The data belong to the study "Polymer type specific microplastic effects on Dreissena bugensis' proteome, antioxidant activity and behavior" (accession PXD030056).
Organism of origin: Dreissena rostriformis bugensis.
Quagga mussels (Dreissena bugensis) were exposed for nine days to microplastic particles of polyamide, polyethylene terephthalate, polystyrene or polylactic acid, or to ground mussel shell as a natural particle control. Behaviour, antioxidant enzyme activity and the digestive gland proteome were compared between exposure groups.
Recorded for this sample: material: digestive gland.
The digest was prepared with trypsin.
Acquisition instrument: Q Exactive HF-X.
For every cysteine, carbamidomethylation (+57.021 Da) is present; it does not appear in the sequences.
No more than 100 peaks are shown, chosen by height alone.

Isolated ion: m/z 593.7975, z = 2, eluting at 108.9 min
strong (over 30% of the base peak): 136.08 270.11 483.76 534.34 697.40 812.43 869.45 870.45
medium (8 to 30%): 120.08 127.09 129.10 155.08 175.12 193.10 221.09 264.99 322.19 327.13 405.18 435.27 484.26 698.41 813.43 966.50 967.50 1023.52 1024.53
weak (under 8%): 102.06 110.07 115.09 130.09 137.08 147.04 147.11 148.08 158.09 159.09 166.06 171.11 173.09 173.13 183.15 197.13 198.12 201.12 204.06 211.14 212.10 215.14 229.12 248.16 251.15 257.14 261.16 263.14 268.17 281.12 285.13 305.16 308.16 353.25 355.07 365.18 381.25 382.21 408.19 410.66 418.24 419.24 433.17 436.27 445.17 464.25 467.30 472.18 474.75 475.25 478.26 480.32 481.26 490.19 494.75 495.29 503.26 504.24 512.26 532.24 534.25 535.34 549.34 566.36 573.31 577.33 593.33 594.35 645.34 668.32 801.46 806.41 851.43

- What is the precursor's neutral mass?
  1185.580 Da = 2 × (m/z − 1.00728).

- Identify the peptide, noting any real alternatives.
  YGPGDYVLFR (near certain)

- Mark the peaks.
  120.08	Imm-F
127.09	internal GP-28
136.08	Imm-Y
137.08	Imm-Y+i
155.08	internal GP
158.09	y1-17
175.12	y1
193.10	a2
212.10	internal GPG
221.09	b2
261.16	internal LF
263.14	internal YV
270.11	internal PGD
305.16	y2-17
322.19	y2
327.13	internal GPGD
418.24	y3-17
433.17	internal PGDY
435.27	y3
436.27	y3+i
472.18	b5-18
474.75	y8-18^2
483.76	y8^2
484.26	y8^2+i
490.19	b5
503.26	y9-18^2
512.26	y9^2
532.24	internal PGDYV
534.34	y4
535.34	y4+i
697.40	y5
698.41	y5+i
812.43	y6
813.43	y6+i
851.43	y7-18
869.45	y7
870.45	y7+i
966.50	y8
967.50	y8+i
1023.52	y9
1024.53	y9+i